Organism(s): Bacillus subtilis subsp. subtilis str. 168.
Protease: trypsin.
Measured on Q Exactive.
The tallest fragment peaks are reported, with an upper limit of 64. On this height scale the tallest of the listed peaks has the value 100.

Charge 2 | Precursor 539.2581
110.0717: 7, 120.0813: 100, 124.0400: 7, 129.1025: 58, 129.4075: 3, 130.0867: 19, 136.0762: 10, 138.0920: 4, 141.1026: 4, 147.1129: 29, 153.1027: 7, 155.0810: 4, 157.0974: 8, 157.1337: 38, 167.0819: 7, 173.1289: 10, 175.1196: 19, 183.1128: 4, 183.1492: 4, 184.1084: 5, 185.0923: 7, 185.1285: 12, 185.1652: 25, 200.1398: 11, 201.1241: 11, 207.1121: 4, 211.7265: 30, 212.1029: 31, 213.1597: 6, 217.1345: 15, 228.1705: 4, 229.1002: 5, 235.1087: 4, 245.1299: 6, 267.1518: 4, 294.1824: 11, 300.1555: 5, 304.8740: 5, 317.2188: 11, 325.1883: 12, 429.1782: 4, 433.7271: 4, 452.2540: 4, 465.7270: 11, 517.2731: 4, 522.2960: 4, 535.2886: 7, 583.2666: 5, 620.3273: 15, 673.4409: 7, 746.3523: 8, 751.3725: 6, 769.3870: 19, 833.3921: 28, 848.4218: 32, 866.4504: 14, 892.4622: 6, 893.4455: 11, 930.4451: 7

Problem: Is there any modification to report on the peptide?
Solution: Yes, this peptide has oxidation on M5.

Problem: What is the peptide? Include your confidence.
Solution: FPSFM[+15.9949]SAFK (99%)

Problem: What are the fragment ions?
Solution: 120.0813 [F immonium] | 129.1025 [y1-H2O] | 147.1129 [y1] | 833.3921 [y7] | 130.0867 [y1-NH3] | 769.3870 [y7-CH4SO] | 217.1345 [a2] | 866.4504 [y8-CH4SO] | 294.1824 [y2] | 465.7270 [y8++] | 746.3523 [y6] | 930.4451 [y8] | 535.2886 [y5-CH4SO] | 245.1299 [b2] | 433.7271 [y8-CH4SO++] | 452.2540 [y4]

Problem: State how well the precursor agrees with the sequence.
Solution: m/z calculated: 539.2573. Resulting error: +1.4 ppm.